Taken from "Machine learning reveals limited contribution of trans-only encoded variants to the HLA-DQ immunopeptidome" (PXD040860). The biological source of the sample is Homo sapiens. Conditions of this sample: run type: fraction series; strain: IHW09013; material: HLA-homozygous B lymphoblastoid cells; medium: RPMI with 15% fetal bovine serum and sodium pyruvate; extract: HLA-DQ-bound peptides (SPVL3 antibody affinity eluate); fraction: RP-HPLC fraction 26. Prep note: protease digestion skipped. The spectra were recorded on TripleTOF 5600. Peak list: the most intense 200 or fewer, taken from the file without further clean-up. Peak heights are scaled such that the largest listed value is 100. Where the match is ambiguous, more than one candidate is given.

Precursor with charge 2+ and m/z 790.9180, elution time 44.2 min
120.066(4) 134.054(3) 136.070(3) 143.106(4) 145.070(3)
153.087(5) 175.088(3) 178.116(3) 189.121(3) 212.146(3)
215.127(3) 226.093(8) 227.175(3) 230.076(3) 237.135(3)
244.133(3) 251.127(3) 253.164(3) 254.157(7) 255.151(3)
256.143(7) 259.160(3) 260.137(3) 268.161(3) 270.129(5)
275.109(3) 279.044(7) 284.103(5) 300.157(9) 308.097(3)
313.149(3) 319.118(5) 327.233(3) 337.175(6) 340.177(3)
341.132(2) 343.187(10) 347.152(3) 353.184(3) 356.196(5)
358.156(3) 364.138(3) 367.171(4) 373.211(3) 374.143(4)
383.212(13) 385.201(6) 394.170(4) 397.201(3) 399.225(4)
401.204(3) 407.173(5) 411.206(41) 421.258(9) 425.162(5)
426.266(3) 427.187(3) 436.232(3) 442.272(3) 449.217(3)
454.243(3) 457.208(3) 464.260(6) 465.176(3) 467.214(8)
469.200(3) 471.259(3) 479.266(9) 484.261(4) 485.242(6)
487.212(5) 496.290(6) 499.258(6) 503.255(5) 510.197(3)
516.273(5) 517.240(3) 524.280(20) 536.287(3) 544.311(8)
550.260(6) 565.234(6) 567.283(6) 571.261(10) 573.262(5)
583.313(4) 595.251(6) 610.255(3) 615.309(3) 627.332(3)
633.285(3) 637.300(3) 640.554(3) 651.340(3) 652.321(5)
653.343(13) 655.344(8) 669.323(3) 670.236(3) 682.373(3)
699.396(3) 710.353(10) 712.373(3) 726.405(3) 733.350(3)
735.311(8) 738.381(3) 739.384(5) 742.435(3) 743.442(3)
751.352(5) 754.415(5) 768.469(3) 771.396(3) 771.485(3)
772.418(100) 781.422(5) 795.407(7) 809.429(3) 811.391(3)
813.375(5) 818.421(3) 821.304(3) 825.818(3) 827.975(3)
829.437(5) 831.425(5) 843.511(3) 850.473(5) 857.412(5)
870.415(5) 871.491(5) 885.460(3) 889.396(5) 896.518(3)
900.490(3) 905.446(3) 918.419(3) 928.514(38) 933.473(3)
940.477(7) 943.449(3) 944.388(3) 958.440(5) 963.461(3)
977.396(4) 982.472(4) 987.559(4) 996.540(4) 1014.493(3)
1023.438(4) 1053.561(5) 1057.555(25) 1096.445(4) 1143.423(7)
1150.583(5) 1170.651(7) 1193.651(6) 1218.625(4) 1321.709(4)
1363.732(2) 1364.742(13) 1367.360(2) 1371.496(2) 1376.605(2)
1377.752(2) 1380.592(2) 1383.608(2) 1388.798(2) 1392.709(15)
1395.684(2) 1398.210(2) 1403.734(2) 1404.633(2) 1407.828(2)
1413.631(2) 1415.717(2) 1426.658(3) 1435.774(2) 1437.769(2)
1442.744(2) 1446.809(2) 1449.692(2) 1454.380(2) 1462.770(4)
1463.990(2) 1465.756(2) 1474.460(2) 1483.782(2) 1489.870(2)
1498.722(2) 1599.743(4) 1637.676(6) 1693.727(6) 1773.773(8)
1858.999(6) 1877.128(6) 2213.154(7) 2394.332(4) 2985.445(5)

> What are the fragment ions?
| m/z | ion |
|---|---|
| 189.12 | y2+ |
| 227.18 | LL internal |
| 254.16 | GVP internal |
| 270.13 | a2+ |
| 300.16 | LEG internal |
| 383.21 | a3+ |
| 385.20 | PMR internal |
| 394.17 | b3-NH3+ |
| 399.23 | LEGV internal |
| 411.21 | b3+ |
| 436.23 | y8++ |
| 496.29 | a4+ |
| 524.28 | b4+ |
| 544.31 | y5+ |
| 652.32 | b11-H2O++ |
| 653.34 | b5+ |
| 655.34 | PMRQAA internal |
| 710.35 | b6+ |
| 726.41 | y13-H2O++ |
| 772.42 | y7+ |
| 781.42 | a7+ |
| 809.43 | b7+ |
| 871.49 | y8+ |
| 928.51 | y9+ |
| 1057.56 | y10+ |
| 1170.65 | y11+ |
| 1193.65 | b10+ |
| 1321.71 | b11+ |
| 1364.74 | a12+ |
| 1392.71 | b12+ |

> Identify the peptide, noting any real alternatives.
(-17.03)-QWLLEGVPMRQAAV
Certainty: high
Not ruled out: none

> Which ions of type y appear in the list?
y2, y5, y7, y8, y9, y10 and y11.

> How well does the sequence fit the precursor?
Taking 790.9163 as the calculated m/z, the error equals +2.1 ppm.

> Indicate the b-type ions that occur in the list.
b3, b4, b5, b6, b7, b10, b11 and b12.